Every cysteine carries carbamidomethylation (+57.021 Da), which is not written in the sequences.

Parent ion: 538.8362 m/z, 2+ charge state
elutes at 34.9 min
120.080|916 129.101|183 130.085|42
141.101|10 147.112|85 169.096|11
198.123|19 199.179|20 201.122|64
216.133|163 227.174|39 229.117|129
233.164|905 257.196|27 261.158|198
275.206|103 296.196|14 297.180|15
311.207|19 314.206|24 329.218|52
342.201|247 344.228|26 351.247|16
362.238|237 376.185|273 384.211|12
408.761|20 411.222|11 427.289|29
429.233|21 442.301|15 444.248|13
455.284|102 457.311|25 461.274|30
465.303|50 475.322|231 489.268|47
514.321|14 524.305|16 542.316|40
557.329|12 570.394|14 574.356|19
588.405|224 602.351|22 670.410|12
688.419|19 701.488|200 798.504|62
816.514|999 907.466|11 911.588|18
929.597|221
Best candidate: FLDLLLSKK
Match probability: 0.99
Error: -5.8 ppm | Matched intensity: 97% | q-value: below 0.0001 | Precursor neutral mass: 1075.658 Da | Residues the ladder does not order: none
Peak annotations: 147.112 (y1), 275.206 (y2), 362.238 (y3), 475.322 (y4), 588.405 (y5), 701.488 (y6), 351.247 (y6++), 816.514 (y7), 408.761 (y7++), 929.597 (y8), 465.303 (y8++), 261.158 (b2), 376.185 (b3), 489.268 (b4), 602.351 (b5), 129.101 (y1-H2O), 130.085 (y1-NH3), 257.196 (y2-H2O), 344.228 (y3-H2O), 457.311 (y4-H2O), 570.394 (y5-H2O), 798.504 (y7-H2O), 911.588 (y8-H2O), 233.164 (a2), 461.274 (a4), 574.356 (a5), 198.123 (internal SK-H2O), 199.179 (internal LL-CO), 201.122 (internal LS), 216.133 (internal SK), 227.174 (internal LL), 229.117 (internal LD), 296.196 (internal LLS-H2O), 311.207 (internal LSK-H2O), 314.206 (internal LLS), 329.218 (internal LSK), 342.201 (internal LDL), 427.289 (internal LLLS), 442.301 (internal LLSK), 455.284 (internal LDLL), 120.080 (imm F)

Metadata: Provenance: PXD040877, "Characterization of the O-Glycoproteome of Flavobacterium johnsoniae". The sample material stems from Flavobacterium johnsoniae UW101. Digestion protease: trypsin. The peptides were measured on Orbitrap Fusion Lumos.